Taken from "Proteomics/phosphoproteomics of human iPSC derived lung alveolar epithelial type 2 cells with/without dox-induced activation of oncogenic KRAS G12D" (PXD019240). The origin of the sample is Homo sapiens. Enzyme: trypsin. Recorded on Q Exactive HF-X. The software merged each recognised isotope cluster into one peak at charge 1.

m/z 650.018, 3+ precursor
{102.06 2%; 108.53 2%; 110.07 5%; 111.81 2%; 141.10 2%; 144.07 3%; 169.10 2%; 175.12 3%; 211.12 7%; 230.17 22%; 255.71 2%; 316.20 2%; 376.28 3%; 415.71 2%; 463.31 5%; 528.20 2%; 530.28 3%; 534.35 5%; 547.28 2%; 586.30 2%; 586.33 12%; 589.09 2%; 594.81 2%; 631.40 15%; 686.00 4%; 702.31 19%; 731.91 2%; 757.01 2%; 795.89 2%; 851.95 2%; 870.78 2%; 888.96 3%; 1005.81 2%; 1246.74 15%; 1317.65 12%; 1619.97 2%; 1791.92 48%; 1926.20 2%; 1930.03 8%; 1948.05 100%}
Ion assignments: y1+ +K[+229.1629] 376.28, y2+ +S 463.31, y3+ +A 534.35, y4+ +P 631.40, y4++ 316.20, y7+ +K[+229.1629]EE 1246.74, y9++ +TD 731.91, b6+ 702.31, b7++ +K[+229.1629] 530.28, b8++ +E 594.81, b9+ +E 1317.65, y11-H2O++ 851.95, b2-NH3+ 211.12, b8-NH3++ 586.30, p+ 1948.05, Imm-E 102.06, cleaved tag 230.17
Proposed peptide: AREETDK[+229.1629]EEPASK[+229.1629]
Confidence: secure
Modifications: a TMT 6/10/11-plex tag on K7 and a TMT 6/10/11-plex tag on K13; Calculated mass: 1947.0315 Da; Explained intensity: 65%; Bonds covered: 8 of 12; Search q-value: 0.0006; From protein: Lupus La protein (SSB, P05455); Protein positions: 385-397; Organism: Homo sapiens